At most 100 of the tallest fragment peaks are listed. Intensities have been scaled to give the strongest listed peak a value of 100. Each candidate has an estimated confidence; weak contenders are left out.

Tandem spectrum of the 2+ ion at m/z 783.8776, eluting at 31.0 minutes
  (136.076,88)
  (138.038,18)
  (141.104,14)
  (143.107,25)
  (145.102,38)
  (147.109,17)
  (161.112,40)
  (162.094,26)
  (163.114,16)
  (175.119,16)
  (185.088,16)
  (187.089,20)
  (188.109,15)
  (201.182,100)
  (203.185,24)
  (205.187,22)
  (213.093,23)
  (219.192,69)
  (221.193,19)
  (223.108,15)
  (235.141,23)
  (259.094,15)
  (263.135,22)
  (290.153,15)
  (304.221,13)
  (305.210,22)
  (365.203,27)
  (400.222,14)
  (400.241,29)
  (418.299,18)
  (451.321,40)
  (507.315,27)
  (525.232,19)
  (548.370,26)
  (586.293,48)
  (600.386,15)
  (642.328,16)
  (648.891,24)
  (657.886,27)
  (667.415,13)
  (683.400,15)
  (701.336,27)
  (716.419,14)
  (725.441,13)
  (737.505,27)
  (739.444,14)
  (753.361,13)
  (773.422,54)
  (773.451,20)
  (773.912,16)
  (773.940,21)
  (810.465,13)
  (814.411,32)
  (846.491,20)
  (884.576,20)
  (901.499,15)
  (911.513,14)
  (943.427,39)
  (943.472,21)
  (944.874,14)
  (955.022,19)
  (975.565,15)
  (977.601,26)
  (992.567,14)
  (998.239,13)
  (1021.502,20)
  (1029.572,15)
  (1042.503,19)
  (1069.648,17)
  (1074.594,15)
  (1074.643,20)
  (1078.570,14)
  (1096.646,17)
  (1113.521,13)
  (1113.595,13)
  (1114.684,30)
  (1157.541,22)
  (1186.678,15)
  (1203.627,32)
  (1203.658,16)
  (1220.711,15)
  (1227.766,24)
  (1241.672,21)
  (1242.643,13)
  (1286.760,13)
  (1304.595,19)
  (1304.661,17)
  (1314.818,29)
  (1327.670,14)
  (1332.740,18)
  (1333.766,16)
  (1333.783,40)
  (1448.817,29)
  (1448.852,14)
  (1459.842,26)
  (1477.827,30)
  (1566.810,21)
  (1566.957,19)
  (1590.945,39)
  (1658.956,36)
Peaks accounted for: immonium Y at 136.08, y1 at 175.12, a2 at 235.14, b2 at 263.14, b4 at 525.23, y6 at 586.29, y8 at 814.41, y10 at 1042.50, y11 at 1157.54, y12 at 1304.60
Suggested sequence: VYFDVEIDGEPAGR
Chance of being right: 0.75
Other candidates: none found

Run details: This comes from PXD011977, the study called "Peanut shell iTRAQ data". Sample species: Arachis hypogaea. The sample: run type: fraction series; material: shell; extract: high-pH reversed-phase peptide fraction; itraq channels: mixed treatment conditions. The enzyme used for digestion was trypsin. Instrument of acquisition: TripleTOF 5600.